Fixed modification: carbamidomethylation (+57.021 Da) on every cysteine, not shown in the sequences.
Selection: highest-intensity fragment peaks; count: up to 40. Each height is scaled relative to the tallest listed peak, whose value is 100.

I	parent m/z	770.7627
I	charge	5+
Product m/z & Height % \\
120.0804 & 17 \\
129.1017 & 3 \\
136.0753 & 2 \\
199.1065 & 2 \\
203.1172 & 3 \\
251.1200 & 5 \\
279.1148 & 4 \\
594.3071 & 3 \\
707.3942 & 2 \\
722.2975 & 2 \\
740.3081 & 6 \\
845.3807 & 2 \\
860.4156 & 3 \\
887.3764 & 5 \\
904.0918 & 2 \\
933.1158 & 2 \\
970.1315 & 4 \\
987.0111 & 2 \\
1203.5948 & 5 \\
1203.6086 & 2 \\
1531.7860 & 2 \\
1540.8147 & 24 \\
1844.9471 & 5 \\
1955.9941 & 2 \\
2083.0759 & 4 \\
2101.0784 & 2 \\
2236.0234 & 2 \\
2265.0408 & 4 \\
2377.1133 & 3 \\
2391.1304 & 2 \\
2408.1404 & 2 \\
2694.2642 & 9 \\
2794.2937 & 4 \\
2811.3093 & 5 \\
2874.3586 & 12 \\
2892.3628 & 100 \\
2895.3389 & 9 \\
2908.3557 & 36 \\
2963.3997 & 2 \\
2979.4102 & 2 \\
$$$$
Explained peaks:
ion	m/z
y10	1203.6086
y22 3+	860.4156
y23 +D	2694.2642
y25 +PT	2892.3628
y26 +A	2963.3997
b2 +FM	279.1148
b6	740.3081
b7 +F	887.3764
y25-H2O	2874.3586
b6-H2O	722.2975
a2	251.1200
PT internal	199.1065
immonium F	120.0804
Plausible peptides:
1. FMVQSM[Oxidation]FAPTDTSDMEAVWKEAKPEDLMDSKLR (confidence 85%)
Modifications: oxidation on M6; Precursor error: +0.0 ppm; Protein match: Vesicle-associated membrane protein-associated protein B/C (VAPB, O95292); Precursor neutral mass: 3848.777 Da; Order not shown by the fragments: F1-M2, V3-M6, P9-T10, T12-K23, P24-R33

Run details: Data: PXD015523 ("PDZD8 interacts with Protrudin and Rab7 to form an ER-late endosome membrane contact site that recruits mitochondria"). Species of origin: Homo sapiens. Conditions of this sample: strain: HCT116; material: cells; treatment: DSP crosslinking; extract: immunoprecipitation, on-bead tryptic digest. enzyme=trypsin. The instrument was Q Exactive Plus. The software merged each recognised isotope cluster into one peak at charge 1.